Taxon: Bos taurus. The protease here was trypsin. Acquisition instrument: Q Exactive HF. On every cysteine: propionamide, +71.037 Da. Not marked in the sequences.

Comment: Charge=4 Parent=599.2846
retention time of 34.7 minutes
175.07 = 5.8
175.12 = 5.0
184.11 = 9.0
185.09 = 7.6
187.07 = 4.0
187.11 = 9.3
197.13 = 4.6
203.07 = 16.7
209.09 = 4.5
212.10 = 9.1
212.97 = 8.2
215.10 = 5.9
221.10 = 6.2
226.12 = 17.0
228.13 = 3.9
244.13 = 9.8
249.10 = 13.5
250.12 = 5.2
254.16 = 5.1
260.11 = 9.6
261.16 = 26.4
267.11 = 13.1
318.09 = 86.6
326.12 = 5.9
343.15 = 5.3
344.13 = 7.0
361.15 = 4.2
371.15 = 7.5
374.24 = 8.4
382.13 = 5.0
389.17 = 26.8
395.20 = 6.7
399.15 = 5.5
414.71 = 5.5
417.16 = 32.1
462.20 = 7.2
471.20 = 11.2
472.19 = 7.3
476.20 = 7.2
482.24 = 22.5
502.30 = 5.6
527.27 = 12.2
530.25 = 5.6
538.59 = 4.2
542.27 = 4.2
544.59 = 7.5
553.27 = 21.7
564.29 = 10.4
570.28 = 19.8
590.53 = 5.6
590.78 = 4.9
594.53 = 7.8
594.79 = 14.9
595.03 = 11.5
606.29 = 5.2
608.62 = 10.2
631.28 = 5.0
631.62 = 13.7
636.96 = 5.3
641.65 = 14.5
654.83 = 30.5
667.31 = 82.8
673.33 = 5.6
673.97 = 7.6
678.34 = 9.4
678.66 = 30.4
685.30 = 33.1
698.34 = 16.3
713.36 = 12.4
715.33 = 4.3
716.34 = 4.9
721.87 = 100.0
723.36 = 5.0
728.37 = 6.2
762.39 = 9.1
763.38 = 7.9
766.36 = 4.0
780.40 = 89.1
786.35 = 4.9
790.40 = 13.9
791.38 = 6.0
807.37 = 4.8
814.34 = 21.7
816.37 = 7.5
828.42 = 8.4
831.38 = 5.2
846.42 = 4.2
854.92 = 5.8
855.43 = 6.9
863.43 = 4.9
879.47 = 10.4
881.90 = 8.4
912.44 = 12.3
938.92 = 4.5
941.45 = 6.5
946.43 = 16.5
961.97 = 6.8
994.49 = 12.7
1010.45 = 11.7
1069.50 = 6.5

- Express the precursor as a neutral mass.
  A neutral mass of 2393.109 Da follows from (m/z − 1.00728) × 4.

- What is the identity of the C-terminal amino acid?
  Lysine (K).

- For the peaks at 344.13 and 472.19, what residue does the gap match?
  The distance between the peaks is 128.06, which fits the residue mass of glutamine (Q), 128.06.

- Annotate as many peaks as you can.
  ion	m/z
y12²⁺	721.87
y2	261.16
y14³⁺	570.28
parent-H2O⁴⁺	594.79
y16³⁺	641.65
y13²⁺	790.40
b16³⁺	631.62
y12-NH3²⁺	713.36
y15²⁺	912.44
y13³⁺	527.27
parent-NH3⁴⁺	595.03
y15³⁺	608.62
y2-NH3	244.13
y6	762.39
y3	374.24
a2	185.09
b4	472.19
internal-QTTM	462.20
b3	344.13
y14²⁺+i	855.43
y16²⁺	961.97
b3-H2O	326.12
y14²⁺	854.92
y4	502.30
internal-TMQ-H2O	343.15
internal-DEH	382.13
y7	863.43
y7-NH3	846.42
internal-TMQ	361.15
b13²⁺	766.36

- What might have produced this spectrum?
  [Gln->pyro-Glu]-QTMQVDEHPRPQTTMEQLNK
Assignment confidence: almost certain, 99%
Probable co-eluting peptide: SDDVINASGYR, charge 2, m/z 598.78; its peaks: y1 175.12, b2 203.07, b3 318.09, y3 395.20, b4 417.16, y4 482.24, b5 530.25, y5 553.27, y6 667.31, b7 715.33, y7 780.40, y8 879.47, y9 994.49